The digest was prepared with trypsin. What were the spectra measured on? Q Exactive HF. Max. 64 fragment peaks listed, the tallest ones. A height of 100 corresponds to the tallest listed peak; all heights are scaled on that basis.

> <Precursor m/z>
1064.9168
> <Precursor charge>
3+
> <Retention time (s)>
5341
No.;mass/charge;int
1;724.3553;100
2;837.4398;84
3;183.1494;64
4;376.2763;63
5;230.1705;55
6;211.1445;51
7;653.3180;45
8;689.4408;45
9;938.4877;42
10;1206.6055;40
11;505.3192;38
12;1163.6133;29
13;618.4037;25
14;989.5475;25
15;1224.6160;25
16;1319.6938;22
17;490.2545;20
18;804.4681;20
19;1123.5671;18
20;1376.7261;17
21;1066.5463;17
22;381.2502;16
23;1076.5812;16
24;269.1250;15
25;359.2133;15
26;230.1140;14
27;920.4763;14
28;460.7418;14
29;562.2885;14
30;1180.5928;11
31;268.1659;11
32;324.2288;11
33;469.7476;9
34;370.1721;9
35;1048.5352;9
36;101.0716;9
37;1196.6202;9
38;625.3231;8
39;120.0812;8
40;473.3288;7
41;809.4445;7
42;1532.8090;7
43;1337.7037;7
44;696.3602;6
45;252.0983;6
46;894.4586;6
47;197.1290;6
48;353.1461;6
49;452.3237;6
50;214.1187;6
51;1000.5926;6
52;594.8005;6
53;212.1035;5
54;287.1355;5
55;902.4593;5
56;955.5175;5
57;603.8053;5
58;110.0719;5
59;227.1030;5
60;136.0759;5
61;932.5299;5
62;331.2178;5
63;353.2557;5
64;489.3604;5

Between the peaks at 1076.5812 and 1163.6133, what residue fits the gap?
Observed 87.0321, residue mass 87.0320, matched to serine (S).

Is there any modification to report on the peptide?
Yes, modified as follows: a TMT 6/10/11-plex tag on the N-terminus and a TMT 6/10/11-plex tag on K27.

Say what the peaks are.
376.2763 y1, 505.3192 y2, 618.4037 y3, 689.4408 y4, 804.4681 y5, 932.5299 y6, 989.5475 y7, 1076.5812 y8, 1163.6133 y9, 1319.6938 y11, 1376.7261 y12, 1532.8090 y14, 359.2133 b1, 490.2545 b2, 653.3180 b3, 724.3553 b4, 837.4398 b5, 938.4877 b6, 1066.5463 b7, 1123.5671 b8, 1224.6160 b9, 1337.7037 b10, 920.4763 b6-H2O, 1048.5352 b7-H2O, 1206.6055 b9-H2O, 331.2178 a1, 625.3231 a3, 696.3602 a4, 809.4445 a5, 1196.6202 a9, 183.1494 internal IP-CO, 211.1445 internal IP, 212.1035 internal TQ-H2O, 214.1187 internal GVG, 230.1140 internal TQ, 269.1250 internal TQG-H2O, 287.1355 internal TQG, 324.2288 internal IPI, 381.2502 internal PIIG, 101.0716 immonium Q, 136.0759 immonium Y, 230.1705 intact tag

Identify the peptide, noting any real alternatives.
(+229.16)-EMYALTQGTIPIIGVGGVSSGQDALEK(+229.16)
Estimated probability: 0.99
Competing matches: none in contention